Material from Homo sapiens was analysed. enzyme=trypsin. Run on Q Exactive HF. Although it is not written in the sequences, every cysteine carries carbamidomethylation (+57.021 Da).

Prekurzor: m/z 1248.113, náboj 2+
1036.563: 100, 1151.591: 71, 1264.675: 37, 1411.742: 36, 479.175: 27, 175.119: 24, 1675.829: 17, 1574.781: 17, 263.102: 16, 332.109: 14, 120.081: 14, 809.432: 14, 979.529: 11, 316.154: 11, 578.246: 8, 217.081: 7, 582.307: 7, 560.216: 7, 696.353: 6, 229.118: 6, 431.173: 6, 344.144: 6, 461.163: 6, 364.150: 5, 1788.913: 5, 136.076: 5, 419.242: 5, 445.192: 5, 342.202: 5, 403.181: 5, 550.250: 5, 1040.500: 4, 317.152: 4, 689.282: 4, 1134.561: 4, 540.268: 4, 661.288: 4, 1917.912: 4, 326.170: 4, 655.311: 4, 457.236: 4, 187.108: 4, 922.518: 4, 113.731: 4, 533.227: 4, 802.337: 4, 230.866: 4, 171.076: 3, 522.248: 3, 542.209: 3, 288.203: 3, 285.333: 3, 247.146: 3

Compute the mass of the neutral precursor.
2494.211 Da, from (m/z − 1.00728) × 2.

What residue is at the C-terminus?
The residue is arginine (R).

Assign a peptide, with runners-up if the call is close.
1. FDTDVELTYFLN[Deamidated]GGILNYMIR, probability 99%

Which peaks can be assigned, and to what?
immonium F 120.081; immonium Y 136.076; y1 175.119; DT internal 217.081; VE internal 229.118; b2 263.102; y2 288.203; DTD internal 332.109; VEL internal 342.202; DVE internal 344.144; b3 364.150; y3 419.242; TDVE internal 445.192; b4-H2O 461.163; b4 479.175; a5 550.250; b5 578.246; y4 582.307; b6-H2O 689.282; y5 696.353; y6 809.432; y7 922.518; y8 979.529; y9 1036.563; y10-NH3 1134.561; y10 1151.591; y11 1264.675; y12 1411.742; y13 1574.781; y14 1675.829; y15 1788.913

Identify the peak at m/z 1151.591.
Peak m/z 1151.591 -> y10: the last 10 residues (NGGILNYMIR), charge 1+.

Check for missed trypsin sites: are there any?
There are none.

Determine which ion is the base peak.
m/z 1036.563 is identified as y9, representing the last 9 residues (GGILNYMIR), charge 1+.

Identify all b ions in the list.
b2, b3, b4 and b5.